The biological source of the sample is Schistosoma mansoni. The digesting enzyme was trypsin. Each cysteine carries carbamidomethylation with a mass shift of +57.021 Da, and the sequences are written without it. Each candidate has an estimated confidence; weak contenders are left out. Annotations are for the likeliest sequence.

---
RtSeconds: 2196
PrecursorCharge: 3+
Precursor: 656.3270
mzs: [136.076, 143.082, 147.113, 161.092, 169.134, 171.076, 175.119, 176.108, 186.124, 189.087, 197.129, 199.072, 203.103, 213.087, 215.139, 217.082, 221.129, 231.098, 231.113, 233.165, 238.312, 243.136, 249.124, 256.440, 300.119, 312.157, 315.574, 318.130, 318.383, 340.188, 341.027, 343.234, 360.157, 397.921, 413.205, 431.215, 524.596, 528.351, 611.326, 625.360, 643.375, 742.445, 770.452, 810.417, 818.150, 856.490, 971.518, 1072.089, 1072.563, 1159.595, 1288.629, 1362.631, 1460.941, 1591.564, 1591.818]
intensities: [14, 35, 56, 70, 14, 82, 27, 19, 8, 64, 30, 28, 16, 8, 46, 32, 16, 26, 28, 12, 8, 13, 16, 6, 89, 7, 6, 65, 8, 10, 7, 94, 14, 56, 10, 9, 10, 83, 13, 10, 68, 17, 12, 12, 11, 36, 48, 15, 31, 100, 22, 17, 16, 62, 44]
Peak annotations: 147.113 -> y1 | 161.092 -> a2 | 169.134 -> internal PV-CO | 171.076 -> b2-H2O | 186.124 -> internal GK | 189.087 -> b2 | 197.129 -> internal PV | 199.072 -> internal SE-H2O | 203.103 -> internal TE-CO | 213.087 -> internal TE-H2O | 215.139 -> internal EI-CO | 217.082 -> internal SE | 221.129 -> internal FT-CO | 231.098 -> internal TE | 231.113 -> internal FT-H2O | 243.136 -> internal EI | 249.124 -> internal FT | 300.119 -> b3-H2O | 318.130 -> b3 | 343.234 -> y3 | 413.205 -> b4-H2O | 431.215 -> b4 | 528.351 -> y5 | 643.375 -> y6 | 742.445 -> y7 | 856.490 -> y8 | 971.518 -> y9 | 1072.563 -> y10 | 1159.595 -> y11 | 1288.629 -> y12
Best candidate: TSEIFTESTDNVDGKPVK - 0.99
Modified residues: none | Elemental formula: C84H135N21O33 | Calculated mass: 1965.9531 Da | Intensity explained: 73% | Bonds covered: 13 of 17 | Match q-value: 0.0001 | Protein match: ADP-ribosyl cyclase/cyclic ADP-ribose hydrolase (A0A3Q0KCF6) | Protein's organism: Schistosoma mansoni | Neutral mass: 1965.959 Da | Residues the ladder does not order: T1-S2, F5-T6, G14-K15, P16-V17